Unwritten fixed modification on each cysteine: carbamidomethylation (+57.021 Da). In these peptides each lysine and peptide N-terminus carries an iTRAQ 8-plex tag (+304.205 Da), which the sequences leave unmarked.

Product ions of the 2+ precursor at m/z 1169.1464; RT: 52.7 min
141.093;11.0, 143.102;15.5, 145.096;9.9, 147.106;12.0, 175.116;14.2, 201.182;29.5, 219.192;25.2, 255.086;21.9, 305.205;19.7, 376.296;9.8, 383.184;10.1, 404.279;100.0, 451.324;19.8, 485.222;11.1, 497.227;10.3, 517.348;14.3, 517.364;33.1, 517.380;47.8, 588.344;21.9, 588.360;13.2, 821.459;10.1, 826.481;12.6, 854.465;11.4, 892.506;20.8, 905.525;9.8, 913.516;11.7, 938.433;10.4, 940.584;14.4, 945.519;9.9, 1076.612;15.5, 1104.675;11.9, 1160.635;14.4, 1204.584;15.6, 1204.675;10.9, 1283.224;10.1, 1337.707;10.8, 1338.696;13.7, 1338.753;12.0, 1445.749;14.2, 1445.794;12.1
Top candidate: VLPYDQLMQELDVTNVR
Match probability: 90%
PTMs: only the fixed ones
Calculated mass: 2336.2353 Da
Matched intensity: 33%
Protein: PCI domain-containing protein (Ahy_A04g017795, A0A445DC25)
Protein positions: 111-127
Organism: Arachis hypogaea
Measured neutral mass: 2336.278 Da
Residues the ladder does not order: P3-D5, Q6-L7, M8-Q9, E10-D12, V13-V16
Fragment annotation: 175.116 = y1+ | 404.279 = b1+ | 517.364 = b2+ | 588.344 = y5+ | 892.506 = b5+ | 945.519 = y8+ | 1204.584 = y10+ | 1445.749 = y12+

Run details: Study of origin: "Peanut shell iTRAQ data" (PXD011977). Organism(s): Arachis hypogaea. The peptides come from proteins digested with trypsin. The instrument was TripleTOF 5600.